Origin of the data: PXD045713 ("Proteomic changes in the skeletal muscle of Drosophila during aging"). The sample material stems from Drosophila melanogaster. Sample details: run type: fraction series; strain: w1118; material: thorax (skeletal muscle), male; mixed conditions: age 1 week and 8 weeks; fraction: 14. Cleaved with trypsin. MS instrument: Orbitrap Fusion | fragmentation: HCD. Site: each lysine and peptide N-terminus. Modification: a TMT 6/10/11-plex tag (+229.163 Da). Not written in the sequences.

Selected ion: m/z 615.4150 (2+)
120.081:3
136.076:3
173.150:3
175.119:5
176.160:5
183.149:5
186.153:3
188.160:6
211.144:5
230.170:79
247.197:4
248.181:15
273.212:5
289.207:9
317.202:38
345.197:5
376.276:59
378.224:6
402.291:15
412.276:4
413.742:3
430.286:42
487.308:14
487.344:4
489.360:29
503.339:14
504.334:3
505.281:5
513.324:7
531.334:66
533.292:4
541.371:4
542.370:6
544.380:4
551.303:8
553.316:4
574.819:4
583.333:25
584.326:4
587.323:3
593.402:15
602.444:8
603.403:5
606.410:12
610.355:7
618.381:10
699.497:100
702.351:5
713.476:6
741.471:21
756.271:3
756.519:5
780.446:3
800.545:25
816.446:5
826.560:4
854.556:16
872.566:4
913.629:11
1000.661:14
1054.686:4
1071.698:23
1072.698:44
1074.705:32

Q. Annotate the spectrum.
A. 376.276 y1, 489.360 y2, 602.444 y3, 699.497 y4, 800.545 y5, 913.629 y6, 317.202 b1, 430.286 b2, 531.334 b3, 741.471 b5, 854.556 b6, 412.276 b2-18, 513.324 b3-18, 289.207 a1, 402.291 a2, 503.339 a3, 713.476 a5, 826.560 a6, 606.410 precursor-18^2, 183.149 internal PL-28, 211.144 internal PL, 230.170 intact tag

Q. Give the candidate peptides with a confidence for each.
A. SLTPLLK, 99%

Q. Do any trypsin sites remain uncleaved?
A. No.

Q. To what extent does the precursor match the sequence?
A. The error is -0.5 ppm relative to the theoretical m/z of 615.4153.

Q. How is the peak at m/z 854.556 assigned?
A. You are looking at b6 at m/z 854.556, which corresponds to the first 6 residues (SLTPLL), charge 1+.

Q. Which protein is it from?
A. Probable ATP-dependent RNA helicase pitchoune (pit, Q9VD51), residues 217 to 223.